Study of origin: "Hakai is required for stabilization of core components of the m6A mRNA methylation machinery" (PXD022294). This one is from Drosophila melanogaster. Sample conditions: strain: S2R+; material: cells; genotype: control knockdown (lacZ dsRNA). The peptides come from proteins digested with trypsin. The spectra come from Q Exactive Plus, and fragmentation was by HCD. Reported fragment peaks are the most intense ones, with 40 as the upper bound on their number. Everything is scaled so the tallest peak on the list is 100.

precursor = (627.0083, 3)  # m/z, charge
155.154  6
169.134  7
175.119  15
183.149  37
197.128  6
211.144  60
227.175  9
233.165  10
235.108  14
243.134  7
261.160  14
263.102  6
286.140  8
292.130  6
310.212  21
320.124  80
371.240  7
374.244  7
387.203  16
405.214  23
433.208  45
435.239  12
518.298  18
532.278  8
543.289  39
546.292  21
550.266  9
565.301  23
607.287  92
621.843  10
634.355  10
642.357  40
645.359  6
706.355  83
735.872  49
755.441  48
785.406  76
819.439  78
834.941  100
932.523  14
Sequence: [Delta:H(2)C(2)]-IAVVC[Nethylmaleimide]IPSEDELKRR [0.35]
Precursor neutral mass: 1878.003 Da
Peak assignments:
155.154  6 n/a
169.134  7 n/a
175.119  15 y1
183.149  37 a2
197.128  6 n/a
211.144  60 b2
227.175  9 n/a
233.165  10 n/a
235.108  14 n/a
243.134  7 n/a
261.160  14 n/a
263.102  6 n/a
286.140  8 n/a
292.130  6 n/a
310.212  21 b3
320.124  80 n/a
371.240  7 n/a
374.244  7 n/a
387.203  16 n/a
405.214  23 n/a
433.208  45 n/a
435.239  12 n/a
518.298  18 n/a
532.278  8 n/a
543.289  39 n/a
546.292  21 n/a
550.266  9 n/a
565.301  23 y9^2
607.287  92 n/a
621.843  10 y10^2
634.355  10 n/a
642.357  40 n/a
645.359  6 n/a
706.355  83 n/a
735.872  49 y11^2
755.441  48 n/a
785.406  76 y12^2
819.439  78 n/a
834.941  100 y13^2
932.523  14 n/a